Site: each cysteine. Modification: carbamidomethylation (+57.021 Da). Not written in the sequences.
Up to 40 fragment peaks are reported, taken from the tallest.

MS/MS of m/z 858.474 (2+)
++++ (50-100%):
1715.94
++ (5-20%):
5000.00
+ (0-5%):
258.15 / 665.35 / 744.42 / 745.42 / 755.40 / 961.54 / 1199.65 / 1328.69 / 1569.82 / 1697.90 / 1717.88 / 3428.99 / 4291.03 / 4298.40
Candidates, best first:
* IDEQLRPLYAELQK, weak
* IDEQIRPLYAELQK, very weak
Neutral mass: 1714.933 Da
Fragment annotation, taking the likeliest candidate:
258.15 → y2-NH3
744.42 → y12++
755.40 → b6
961.54 → y8
1199.65 → b10
1328.69 → b11
1569.82 → b13
1715.94 → precursor

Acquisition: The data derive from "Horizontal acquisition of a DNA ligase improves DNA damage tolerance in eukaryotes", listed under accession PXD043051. This sample is of Adineta vaga origin. Sample conditions: material: whole animal soluble protein extract. For digestion, trypsin was used. Instrument: timsTOF Pro.